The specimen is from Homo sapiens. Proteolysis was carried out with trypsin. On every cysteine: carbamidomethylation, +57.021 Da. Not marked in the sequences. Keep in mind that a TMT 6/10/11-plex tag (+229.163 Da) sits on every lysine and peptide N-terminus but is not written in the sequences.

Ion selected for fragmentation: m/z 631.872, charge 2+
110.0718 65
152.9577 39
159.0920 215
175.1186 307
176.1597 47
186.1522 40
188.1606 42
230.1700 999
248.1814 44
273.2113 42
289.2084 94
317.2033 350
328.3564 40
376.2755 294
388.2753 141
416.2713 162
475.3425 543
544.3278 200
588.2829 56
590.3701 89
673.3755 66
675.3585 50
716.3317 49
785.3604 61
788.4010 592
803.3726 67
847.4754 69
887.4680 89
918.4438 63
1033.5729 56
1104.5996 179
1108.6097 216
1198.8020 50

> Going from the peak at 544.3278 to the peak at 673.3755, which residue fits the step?
The separation is 129.0477, consistent with glutamate (E) at residue mass 129.0426.

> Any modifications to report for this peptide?
Negative.

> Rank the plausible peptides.
SVQEDVK (almost certain)

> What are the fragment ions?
{"cleaved tag": 230.1700, "a1": 289.2084, "b1": 317.2033, "y1": 376.2755, "a2": 388.2753, "b2": 416.2713, "y2": 475.3425, "b3": 544.3278, "y3": 590.3701, "b4": 673.3755, "b5": 788.4010, "y5": 847.4754, "b6": 887.4680}